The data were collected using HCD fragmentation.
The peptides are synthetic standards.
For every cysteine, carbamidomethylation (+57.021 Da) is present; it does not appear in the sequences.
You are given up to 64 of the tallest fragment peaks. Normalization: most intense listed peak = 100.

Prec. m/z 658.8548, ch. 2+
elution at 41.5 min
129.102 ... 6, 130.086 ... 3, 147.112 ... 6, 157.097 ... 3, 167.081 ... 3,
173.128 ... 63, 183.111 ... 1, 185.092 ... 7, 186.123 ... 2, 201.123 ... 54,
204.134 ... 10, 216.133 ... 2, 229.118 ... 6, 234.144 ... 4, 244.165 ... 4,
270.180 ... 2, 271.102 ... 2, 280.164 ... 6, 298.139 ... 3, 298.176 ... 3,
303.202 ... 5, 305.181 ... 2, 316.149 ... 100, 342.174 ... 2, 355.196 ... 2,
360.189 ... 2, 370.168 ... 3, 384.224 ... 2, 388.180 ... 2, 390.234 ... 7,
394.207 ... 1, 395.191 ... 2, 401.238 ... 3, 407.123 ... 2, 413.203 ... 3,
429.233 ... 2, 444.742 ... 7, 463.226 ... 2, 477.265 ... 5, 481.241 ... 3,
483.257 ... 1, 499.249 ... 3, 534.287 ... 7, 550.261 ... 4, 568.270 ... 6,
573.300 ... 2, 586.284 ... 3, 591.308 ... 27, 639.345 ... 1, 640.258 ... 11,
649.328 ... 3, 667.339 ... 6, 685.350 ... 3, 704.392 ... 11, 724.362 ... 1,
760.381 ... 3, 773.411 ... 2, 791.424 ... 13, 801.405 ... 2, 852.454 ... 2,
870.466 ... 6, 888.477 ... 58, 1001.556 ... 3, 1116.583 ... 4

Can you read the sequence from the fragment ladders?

The precursor is at m/z 658.8548, its charge is 2+, and its neutral mass is 1315.695 Da.

y series, reading in from the C-terminus, initial value water plus a proton (19.018):
y1 147.112: +128.094 = K
y2 204.134: +57.022 = G
y3 303.202: +99.068 = V
y4 390.234: +87.032 = S
y5 477.265: +87.031 = S
y6 534.287: +57.022 = G
y7 591.308: +57.021 = G
y8 704.392: +113.084 = L/I
y9 791.424: +87.032 = S
y10 888.477: +97.053 = P
y11 1001.556: +113.079 = L/I
y12 1116.583: +115.027 = D
The last y ion falls 200.12 short of MH+, which corresponds to a gap that may be L/I + S, or T + V (this step gives no order)

Stepping through the b ions from the N-terminus, beginning from a proton (1.007):
b2 201.123: +200.116 = a gap that may be L/I + S, or T + V (this step gives no order)
b3 316.149: +115.026 = D
b4 429.233: +113.084 = L/I

Partial sequence: <gap 200.116>DLPSLGGSSVGK. Any L could be I.

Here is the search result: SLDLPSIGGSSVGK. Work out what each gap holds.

The gap of 200.116 is SL, calculated 200.116.
Calculated mass 1315.698 Da; observed 1315.695 Da.

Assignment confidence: confident
Ion assignments: 129.102: y(1)-H2O, 130.086: y(1)-NH3, 147.112: y(1), 157.097: internal-VG, 167.081: internal-PS-H2O, 173.128: a(2), 183.111: b(2)-H2O, 185.092: internal-PS, 186.123: y(2)-H2O, 201.123: b(2), 204.134: y(2), 229.118: internal-LD, 280.164: internal-LPS-H2O, 298.139: b(3)-H2O, 298.176: internal-LPS, 303.202: y(3), 316.149: b(3), 355.196: internal-PSIG, 390.234: y(4), 401.238: a(4), 413.203: internal-DLPS, 429.233: b(4), 444.742: y(10)^2, 477.265: y(5), 499.249: internal-PSIGGS, 534.287: y(6), 573.300: y(7)-H2O, 591.308: y(7), 704.392: y(8), 773.411: y(9)-H2O, 791.424: y(9), 870.466: y(10)-H2O, 888.477: y(10), 1001.556: y(11), 1116.583: y(12)